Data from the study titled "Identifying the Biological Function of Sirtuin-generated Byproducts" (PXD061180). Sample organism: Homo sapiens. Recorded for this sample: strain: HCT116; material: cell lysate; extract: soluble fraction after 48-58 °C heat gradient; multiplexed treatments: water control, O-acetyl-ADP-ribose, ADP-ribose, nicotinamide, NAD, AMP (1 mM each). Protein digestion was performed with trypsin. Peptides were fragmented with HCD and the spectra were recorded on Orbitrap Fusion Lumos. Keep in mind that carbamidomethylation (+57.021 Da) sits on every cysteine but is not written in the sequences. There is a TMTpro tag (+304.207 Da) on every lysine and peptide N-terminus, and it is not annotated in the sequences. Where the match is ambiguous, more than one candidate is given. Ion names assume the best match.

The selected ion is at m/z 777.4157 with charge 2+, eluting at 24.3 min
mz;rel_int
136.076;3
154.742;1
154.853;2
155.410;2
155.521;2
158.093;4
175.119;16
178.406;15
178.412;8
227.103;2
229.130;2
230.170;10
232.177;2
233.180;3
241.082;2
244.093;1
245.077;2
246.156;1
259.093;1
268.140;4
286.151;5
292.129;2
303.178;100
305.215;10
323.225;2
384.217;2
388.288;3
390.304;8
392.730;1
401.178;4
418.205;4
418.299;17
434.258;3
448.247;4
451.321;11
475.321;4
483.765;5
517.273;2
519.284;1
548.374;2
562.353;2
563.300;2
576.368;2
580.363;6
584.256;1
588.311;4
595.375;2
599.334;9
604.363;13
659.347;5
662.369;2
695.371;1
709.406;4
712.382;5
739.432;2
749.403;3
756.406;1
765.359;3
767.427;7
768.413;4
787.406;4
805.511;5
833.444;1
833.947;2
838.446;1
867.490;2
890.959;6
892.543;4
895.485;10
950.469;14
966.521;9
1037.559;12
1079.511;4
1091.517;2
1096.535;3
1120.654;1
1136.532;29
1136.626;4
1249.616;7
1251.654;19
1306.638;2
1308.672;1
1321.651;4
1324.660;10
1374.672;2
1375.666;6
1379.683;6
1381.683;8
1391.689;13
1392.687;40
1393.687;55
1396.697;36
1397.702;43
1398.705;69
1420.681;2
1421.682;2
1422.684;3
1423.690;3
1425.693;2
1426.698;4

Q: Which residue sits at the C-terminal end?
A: R, that is, arginine.

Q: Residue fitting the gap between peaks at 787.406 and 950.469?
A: Taking the difference yields 163.063, in agreement with tyrosine (Y), residue mass 163.063.

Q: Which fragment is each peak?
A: 175.119 (y(1)), 246.156 (y(2)), 303.178 (y(3)), 418.205 (y(4)), 517.273 (y(5)), 588.311 (y(6)), 659.347 (y(7)), 787.406 (y(8)), 950.469 (y(9)), 1079.511 (y(10)), 1136.532 (y(11)), 418.299 (b(1)), 475.321 (b(2)), 604.363 (b(3)), 767.427 (b(4)), 895.485 (b(5)), 966.521 (b(6)), 1037.559 (b(7)), 1136.626 (b(8)), 1251.654 (b(9)), 1308.672 (b(10)), 158.093 (y(1)-NH3), 229.130 (y(2)-NH3), 286.151 (y(3)-NH3), 401.178 (y(4)-NH3), 390.304 (a(1)), 576.368 (a(3)), 739.432 (a(4)), 867.490 (a(5)), 768.413 (prec-H2O++), 244.093 (internal-DGA), 136.076 (immonium Y), 305.215 (tag ion)

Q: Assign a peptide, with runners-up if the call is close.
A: LGEYQAAVDGAR
Estimated confidence: confident

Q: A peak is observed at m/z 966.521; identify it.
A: m/z 966.521 corresponds to b(6), i.e. the first 6 residues (LGEYQA), charge 1+.

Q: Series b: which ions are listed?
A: b1, b2, b3, b4, b5, b6, b7, b8, b9 and b10.